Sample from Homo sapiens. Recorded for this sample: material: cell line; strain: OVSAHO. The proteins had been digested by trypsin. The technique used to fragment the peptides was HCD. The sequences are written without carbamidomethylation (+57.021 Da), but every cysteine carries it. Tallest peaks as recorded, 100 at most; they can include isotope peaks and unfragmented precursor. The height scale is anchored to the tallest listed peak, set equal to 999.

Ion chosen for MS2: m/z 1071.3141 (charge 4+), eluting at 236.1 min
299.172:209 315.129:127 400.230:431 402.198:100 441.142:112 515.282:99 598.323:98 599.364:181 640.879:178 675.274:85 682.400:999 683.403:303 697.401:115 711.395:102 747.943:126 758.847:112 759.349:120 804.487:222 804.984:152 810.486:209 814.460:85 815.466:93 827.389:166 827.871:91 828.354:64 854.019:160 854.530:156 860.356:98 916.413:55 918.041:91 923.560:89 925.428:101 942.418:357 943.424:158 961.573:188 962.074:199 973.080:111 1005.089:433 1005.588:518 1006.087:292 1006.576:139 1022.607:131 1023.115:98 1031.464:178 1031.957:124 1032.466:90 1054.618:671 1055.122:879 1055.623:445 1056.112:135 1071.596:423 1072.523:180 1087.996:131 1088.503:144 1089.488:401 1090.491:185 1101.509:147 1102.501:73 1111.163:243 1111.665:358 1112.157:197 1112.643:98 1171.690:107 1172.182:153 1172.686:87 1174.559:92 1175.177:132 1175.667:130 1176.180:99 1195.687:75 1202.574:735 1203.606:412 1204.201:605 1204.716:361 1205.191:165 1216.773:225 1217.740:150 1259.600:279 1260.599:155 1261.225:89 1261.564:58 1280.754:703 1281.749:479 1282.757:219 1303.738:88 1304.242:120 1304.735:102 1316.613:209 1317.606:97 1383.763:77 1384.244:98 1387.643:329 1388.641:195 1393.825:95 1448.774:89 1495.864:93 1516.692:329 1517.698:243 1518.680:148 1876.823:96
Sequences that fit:
1. TPELRDDDFLGGAECSLGQIVSSQVLTLPLM[Oxidation]LKPGKPAGR | near certain
Molecular formula: C186H309N51O60S2; Calculated mass: 4281.2137 Da; Precursor error: +3.2 ppm; Explained intensity: 69%; Bond coverage: 26 of 39; Source protein: Copine-1 (CPNE1, Q99829); Location: 85-124; Order not fixed by the main ion series: T1-R5, S16-L17, P29-M31, P34-K36, P37-R40
Fragment assignments: 299.172 -> b5(2+), 315.129 -> internal GGAE, 400.230 -> y4, 402.198 -> internal VSSQ, 640.879 -> y12(2+), 682.400 -> y7, 683.403 -> y7 isotope, 747.943 -> y14(2+), 758.847 -> b14(2+), 759.349 -> b14(2+) isotope, 804.487 -> y15(2+), 804.984 -> y15(2+) isotope, 810.486 -> y8, 827.389 -> b7, 854.019 -> y16(2+), 918.041 -> y17(2+), 923.560 -> y9, 942.418 -> b8, 943.424 -> b8 isotope, 961.573 -> y18(2+), 962.074 -> y18(2+) isotope, 973.080 -> y19-64(2+), 1005.089 -> y19(2+), 1005.588 -> y19(2+) isotope, 1006.087 -> y19(2+) 2nd isotope, 1031.464 -> b19(2+), 1054.618 -> y20(2+), 1055.122 -> y20(2+) isotope, 1055.623 -> y20(2+) 2nd isotope, 1087.996 -> b20(2+), 1088.503 -> b20(2+) isotope, 1089.488 -> b9, 1090.491 -> b9 isotope, 1111.163 -> y21(2+), 1111.665 -> y21(2+) isotope, 1112.157 -> y21(2+) 2nd isotope, 1175.177 -> y22(2+), 1202.574 -> b10, 1259.600 -> b11, 1260.599 -> b11 isotope, 1280.754 -> y12, 1281.749 -> y12 isotope, 1282.757 -> y12 2nd isotope, 1303.738 -> y25(2+), 1304.242 -> y25(2+) isotope, 1304.735 -> y25(2+) 2nd isotope, 1316.613 -> b12, 1317.606 -> b12 isotope, 1383.763 -> y26(2+), 1387.643 -> b13, 1388.641 -> b13 isotope, 1393.825 -> y13, 1516.692 -> b14, 1517.698 -> b14 isotope, 1876.823 -> b17